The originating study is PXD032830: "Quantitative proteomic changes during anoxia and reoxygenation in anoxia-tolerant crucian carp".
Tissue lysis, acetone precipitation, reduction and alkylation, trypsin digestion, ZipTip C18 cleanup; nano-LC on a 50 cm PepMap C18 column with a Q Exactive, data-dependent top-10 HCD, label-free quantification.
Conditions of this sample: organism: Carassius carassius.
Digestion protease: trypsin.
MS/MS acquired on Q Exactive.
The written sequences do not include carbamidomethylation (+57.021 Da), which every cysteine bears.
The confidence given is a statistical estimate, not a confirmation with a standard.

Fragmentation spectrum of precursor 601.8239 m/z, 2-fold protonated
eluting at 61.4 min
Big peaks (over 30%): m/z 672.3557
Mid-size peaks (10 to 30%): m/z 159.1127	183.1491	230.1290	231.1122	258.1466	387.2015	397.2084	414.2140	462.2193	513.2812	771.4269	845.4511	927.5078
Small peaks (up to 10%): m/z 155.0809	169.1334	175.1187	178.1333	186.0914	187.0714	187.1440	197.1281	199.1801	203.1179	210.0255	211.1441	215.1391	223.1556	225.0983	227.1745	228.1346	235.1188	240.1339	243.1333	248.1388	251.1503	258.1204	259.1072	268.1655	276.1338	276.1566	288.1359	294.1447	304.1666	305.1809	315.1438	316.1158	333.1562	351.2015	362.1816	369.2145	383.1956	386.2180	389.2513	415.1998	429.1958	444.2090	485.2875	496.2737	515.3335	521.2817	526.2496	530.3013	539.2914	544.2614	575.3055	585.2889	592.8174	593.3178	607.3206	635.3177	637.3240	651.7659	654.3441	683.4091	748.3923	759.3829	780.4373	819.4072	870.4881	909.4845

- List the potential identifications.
  1. QFGVVPIGEEK (0.99)

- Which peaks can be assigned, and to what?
  672.3557 is y6; 462.2193 is y4; 771.4269 is y7; 513.2812 is b5-H2O; 414.2140 is b4-H2O; 397.2084 is int. PIGE; 927.5078 is b9; 183.1491 is int. PI-CO; 258.1466 is y2-H2O; 526.2496 is int. PIGEE; 386.2180 is y7 2+; 276.1566 is y2; 415.1998 is b4-NH3; 248.1388 is a2; 211.1441 is int. PI; 654.3441 is y6-H2O; 315.1438 is b3-H2O; 575.3055 is y5; 259.1072 is b2-NH3; 258.1204 is b2-H2O; 268.1655 is int. PIG; 333.1562 is b3; 444.2090 is y4-H2O; 593.3178 is prec-NH3 2+; 316.1158 is int. GEE; 187.0714 is int. GE; 197.1281 is int. VP; 909.4845 is b9-H2O; 276.1338 is b2; 592.8174 is prec-H2O 2+; 870.4881 is y8; 780.4373 is b8-H2O; 169.1334 is int. VP-CO; 429.1958 is int. IGEE; 304.1666 is int. FGV
Probable second peptide in the scan: HLEINPDHPIMDTLR (3+, m/z 600.97): 175.1187 is y1; 251.1503 is b2; 389.2513 is y3; 607.3206 is b5; 635.3177 is y5; 819.4072 is b7; 845.4511 is y7